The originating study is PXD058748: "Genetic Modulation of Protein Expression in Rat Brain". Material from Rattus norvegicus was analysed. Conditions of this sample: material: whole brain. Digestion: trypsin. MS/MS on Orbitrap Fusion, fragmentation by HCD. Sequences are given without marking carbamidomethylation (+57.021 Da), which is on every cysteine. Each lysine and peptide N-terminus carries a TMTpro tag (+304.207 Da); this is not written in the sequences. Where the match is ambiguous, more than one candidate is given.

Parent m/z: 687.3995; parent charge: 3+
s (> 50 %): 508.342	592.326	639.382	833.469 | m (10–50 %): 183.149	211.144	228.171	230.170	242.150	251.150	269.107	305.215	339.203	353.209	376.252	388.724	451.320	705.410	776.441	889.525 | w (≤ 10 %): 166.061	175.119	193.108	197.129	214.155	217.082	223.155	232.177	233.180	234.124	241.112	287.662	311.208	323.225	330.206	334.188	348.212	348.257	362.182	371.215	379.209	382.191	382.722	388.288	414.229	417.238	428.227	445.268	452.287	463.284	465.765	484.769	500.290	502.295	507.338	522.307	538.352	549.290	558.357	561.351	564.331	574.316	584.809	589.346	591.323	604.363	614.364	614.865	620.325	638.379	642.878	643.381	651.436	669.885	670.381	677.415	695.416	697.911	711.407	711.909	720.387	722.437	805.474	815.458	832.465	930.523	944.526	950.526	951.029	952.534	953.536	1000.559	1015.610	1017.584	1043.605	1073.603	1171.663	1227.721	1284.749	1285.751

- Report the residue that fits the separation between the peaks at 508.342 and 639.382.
  Taking the difference yields 131.040, in agreement with methionine (M), residue mass 131.040.

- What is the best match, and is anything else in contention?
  {"ASEIQPLQLHMGK": 0.99}

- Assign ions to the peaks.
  [(183.149, "int. PL-CO"), (211.144, "int. PL"), (214.155, "int. IQ-CO"), (217.082, "int. SE"), (223.155, "int. LH-CO"), (241.112, "int. HM-CO"), (242.150, "int. IQ"), (251.150, "int. LH"), (269.107, "int. HM"), (305.215, "whole tag"), (339.203, "int. IQP"), (348.257, "a1"), (376.252, "b1"), (379.209, "int. QLH"), (382.191, "int. LHM"), (388.724, "y4++"), (445.268, "y5++"), (451.320, "y1"), (452.287, "int. IQPL"), (463.284, "b2"), (508.342, "y2"), (564.331, "a3"), (574.316, "b3-H2O"), (589.346, "int. PLQLH"), (592.326, "b3"), (614.364, "y8++"), (614.865, "y8++ iso1"), (639.382, "y3"), (669.885, "y9-NH3++"), (670.381, "y9-NH3++ iso1"), (677.415, "a4"), (705.410, "b4"), (711.407, "b10++"), (711.909, "b10++ iso1"), (720.387, "int. PLQLHM"), (776.441, "y4"), (805.474, "a5"), (815.458, "b5-H2O"), (833.469, "b5"), (889.525, "y5"), (930.523, "b6"), (1000.559, "y6-NH3"), (1015.610, "a7"), (1017.584, "y6"), (1043.605, "b7"), (1171.663, "b8"), (1227.721, "y8"), (1284.749, "b9"), (1285.751, "b9 iso1")]

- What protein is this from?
  Major facilitator superfamily domain-containing protein 6 (Mfsd6, A0A8I6ALE1), residues 720 to 732.

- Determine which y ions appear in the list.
  y1, y2, y3, y4, y5, y6 and y8.

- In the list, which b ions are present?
  b1, b2, b3, b4, b5, b6, b7, b8, b9 and b10.

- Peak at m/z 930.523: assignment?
  The identity of the m/z 930.523 peak is b6: the first 6 residues (ASEIQP), charge 1+.